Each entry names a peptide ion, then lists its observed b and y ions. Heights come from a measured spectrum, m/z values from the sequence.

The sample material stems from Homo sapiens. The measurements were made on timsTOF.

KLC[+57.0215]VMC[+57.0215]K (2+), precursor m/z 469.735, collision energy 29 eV
- 307.143 (55) (y2)
- 402.217 (30) (b3)
- 438.184 (22) (y3)
- 501.285 (35) (b4)
- 537.252 (35) (y4)
- 632.326 (100) (b5)
- 697.283 (47) (y5)
- 810.367 (44) (y6)

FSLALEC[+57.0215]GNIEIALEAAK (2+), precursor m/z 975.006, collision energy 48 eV
- 348.192 (61) (b3)
- 418.230 (87) (y4)
- 419.229 (37) (b4)
- 531.314 (72) (y5)
- 532.313 (100) (b5)
- 602.351 (18) (y6)
- 715.435 (47) (y7)
- 821.386 (21) (b7)
- 844.477 (32) (y8)
- 957.562 (36) (y9)
- 1071.604 (31) (y10)
- 1128.626 (20) (y11)
- 1234.577 (46) (b11)
- 1288.657 (17) (y12)
- 1417.699 (34) (y13)
- 1418.698 (18) (b13)

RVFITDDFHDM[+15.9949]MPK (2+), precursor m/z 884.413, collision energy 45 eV
- 375.206 (100) (y3)
- 516.329 (46) (b4)
- 637.268 (47) (y5)
- 847.431 (53) (b7)
- 994.499 (73) (b8)
- 1246.585 (58) (b10)

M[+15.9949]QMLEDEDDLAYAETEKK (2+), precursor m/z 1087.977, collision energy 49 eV
- 275.208 (45) (y2)
- 276.101 (61) (b2)
- 404.250 (76) (y3)
- 407.142 (63) (b3)
- 505.298 (30) (y4)
- 520.226 (56) (b4)
- 634.341 (39) (y5)
- 649.268 (100) (b5)
- 705.378 (40) (y6)
- 764.295 (32) (b6)
- 868.441 (50) (y7)
- 893.338 (8) (b7)
- 939.478 (56) (y8)
- 1470.576 (100) (b12)
- 1526.686 (23) (y13)

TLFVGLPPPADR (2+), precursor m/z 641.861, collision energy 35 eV
- 215.139 (11) (b2)
- 362.207 (25) (b3)
- 461.276 (53) (b4)
- 518.297 (19) (b5)
- 555.289 (16) (y5)
- 631.381 (22) (b6)
- 652.341 (100) (y6)
- 765.425 (3) (y7)
- 822.447 (23) (y8)
- 921.515 (19) (y9)
- 922.540 (7) (b9)
- 1068.584 (16) (y10)

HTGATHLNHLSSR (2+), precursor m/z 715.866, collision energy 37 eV
- 599.326 (100) (y5)
- 605.279 (68) (b6)
- 713.369 (58) (y6)
- 718.363 (75) (b7)
- 826.453 (54) (y7)
- 832.406 (31) (b8)
- 1064.560 (20) (y9)
- 1082.549 (9) (b10)
- 1192.618 (83) (y11)
- 1293.666 (40) (y12)

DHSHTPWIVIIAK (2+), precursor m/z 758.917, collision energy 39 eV
- 253.093 (42) (b2)
- 331.234 (67) (y3)
- 340.125 (100) (b3)
- 444.318 (53) (y4)
- 477.184 (41) (b4)
- 578.232 (43) (b5)
- 656.471 (51) (y6)
- 842.550 (25) (y7)
- 861.364 (46) (b7)
- 939.603 (74) (y8)
- 974.448 (30) (b8)
- 1040.650 (30) (y9)
- 1073.516 (17) (b9)
- 1177.709 (45) (y10)
- 1186.600 (24) (b10)
- 1264.741 (69) (y11)

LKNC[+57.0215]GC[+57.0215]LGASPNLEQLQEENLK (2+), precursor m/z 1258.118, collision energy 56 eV
- 760.384 (14) (y6)
- 873.468 (53) (y7)
- 974.455 (60) (b9)
- 1001.526 (100) (y8)
- 1158.539 (42) (b11)
- 1243.653 (9) (y10)
- 1454.749 (34) (y12)

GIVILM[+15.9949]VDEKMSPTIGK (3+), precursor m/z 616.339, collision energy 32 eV
- 367.199 (26) (y7 2+)
- 496.349 (24) (b5)
- 553.282 (36) (y10 2+)
- 643.385 (55) (b6)
- 732.875 (51) (y13 2+)
- 733.391 (61) (y7)
- 789.417 (100) (y14 2+)
- 838.952 (57) (y15 2+)

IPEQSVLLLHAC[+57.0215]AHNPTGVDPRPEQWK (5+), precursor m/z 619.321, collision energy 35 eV
- 333.192 (9) (y2)
- 340.187 (4) (b3)
- 422.227 (8) (y6 2+)
- 461.251 (2) (y3)
- 468.245 (6) (b4)
- 470.754 (100) (y7 2+)
- 555.277 (6) (b5)
- 565.832 (6) (b10 2+)
- 601.351 (7) (b11 2+)
- 606.312 (4) (y10 2+)
- 654.346 (11) (b6)
- 656.836 (8) (y11 2+)
- 681.366 (6) (b12 2+)
- 687.346 (15) (y5)
- 705.362 (15) (y12 2+)
- 762.384 (8) (y13 2+)
- 767.430 (11) (b7)
- 785.414 (6) (b14 2+)
- 830.913 (7) (y14 2+)
- 843.447 (7) (y6)
- 866.432 (8) (y15 2+)
- 880.514 (6) (b8)
- 940.500 (27) (y7)
- 941.486 (10) (b17 2+)
- 946.447 (6) (y16 2+)
- 969.996 (10) (b18 2+)
- 1050.495 (12) (y18 2+)
- 1055.527 (4) (y8)
- 1107.037 (4) (y19 2+)
- 1154.595 (3) (y9)
- 1163.579 (4) (y20 2+)
- 1211.617 (5) (y10)
- 1269.655 (5) (y22 2+)
- 1312.664 (4) (y11)
- 1409.717 (4) (y12)
- 1473.738 (2) (b26 2+)

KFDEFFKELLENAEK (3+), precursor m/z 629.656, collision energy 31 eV
- 276.171 (42) (b2)
- 520.240 (80) (b4)
- 590.278 (11) (y5)
- 667.309 (81) (b5)
- 703.362 (38) (y6)
- 814.377 (59) (b6)
- 879.933 (100) (y14 2+)
- 945.489 (31) (y8)
- 1071.515 (51) (b8)

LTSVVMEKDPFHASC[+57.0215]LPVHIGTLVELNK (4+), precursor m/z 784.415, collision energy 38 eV
- 550.786 (100) (b10 2+)
- 562.327 (78) (y10 2+)
- 602.351 (63) (y5)
- 660.388 (67) (y12 2+)
- 728.369 (61) (b13 2+)
- 760.391 (33) (b7)
- 816.483 (99) (y7)
- 873.504 (42) (y8)
- 986.588 (61) (y9)
- 1003.513 (74) (b9)
- 1006.503 (44) (b18 2+)
- 1066.570 (75) (y19 2+)
- 1123.647 (25) (y10)
- 1124.083 (87) (y20 2+)
- 1247.634 (42) (b11)

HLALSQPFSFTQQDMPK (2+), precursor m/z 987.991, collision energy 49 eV
- 251.150 (80) (b2)
- 322.187 (66) (b3)
- 375.206 (86) (y3)
- 435.271 (100) (b4)
- 522.303 (35) (b5)
- 650.362 (38) (b6)
- 847.398 (85) (y7)
- 981.515 (64) (b9)
- 1128.584 (67) (b10)
- 1229.631 (54) (b11)
- 1325.620 (56) (y11)
- 1453.678 (22) (y12)
- 1600.775 (51) (b14)